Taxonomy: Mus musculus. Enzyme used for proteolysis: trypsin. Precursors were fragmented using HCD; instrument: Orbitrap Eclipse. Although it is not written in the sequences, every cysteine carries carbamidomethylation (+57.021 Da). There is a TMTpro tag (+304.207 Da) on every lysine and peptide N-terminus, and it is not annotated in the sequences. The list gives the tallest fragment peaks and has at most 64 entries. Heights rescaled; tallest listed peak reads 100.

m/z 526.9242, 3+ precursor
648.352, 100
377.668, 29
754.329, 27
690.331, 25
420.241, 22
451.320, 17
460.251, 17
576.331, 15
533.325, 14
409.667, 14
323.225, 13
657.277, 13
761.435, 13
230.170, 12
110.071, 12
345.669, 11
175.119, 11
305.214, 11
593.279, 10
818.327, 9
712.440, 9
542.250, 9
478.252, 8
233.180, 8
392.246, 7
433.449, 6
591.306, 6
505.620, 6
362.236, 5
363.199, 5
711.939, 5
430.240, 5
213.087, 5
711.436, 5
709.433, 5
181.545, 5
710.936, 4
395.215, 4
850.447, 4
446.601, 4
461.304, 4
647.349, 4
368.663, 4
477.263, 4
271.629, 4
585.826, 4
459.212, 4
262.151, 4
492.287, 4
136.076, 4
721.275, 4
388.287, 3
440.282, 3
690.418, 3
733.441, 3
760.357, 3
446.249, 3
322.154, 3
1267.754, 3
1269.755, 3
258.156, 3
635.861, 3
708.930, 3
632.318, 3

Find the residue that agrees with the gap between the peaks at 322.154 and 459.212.
Subtraction gives 137.058, which matches the residue mass of histidine (H) (137.059).

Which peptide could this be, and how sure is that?
#1 DLDLPDM[Oxidation]HM[Oxidation]R (almost certain, 99%)

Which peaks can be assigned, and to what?
- 648.35: b3
- 377.67: y6-CH4SO++
- 754.33: y6-CH4SO
- 420.24: b1
- 533.33: b2
- 409.67: y6++
- 657.28: y5-CH4SO
- 761.44: b4
- 110.07: immonium H
- 175.12: y1
- 305.21: cleaved tag
- 818.33: y6
- 542.25: y4-CH4SO
- 392.25: a1
- 395.22: y3-CH4SO
- 459.21: y3
- 721.28: y5
- 733.44: a4
- 322.15: y2
- 258.16: y2-CH4SO

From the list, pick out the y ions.
y1, y2, y3, y5 and y6.

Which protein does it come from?
Polyhomeotic-like protein 2 (Phc2, Q9QWH1), residues 760 to 769.

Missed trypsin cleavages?
No site was missed.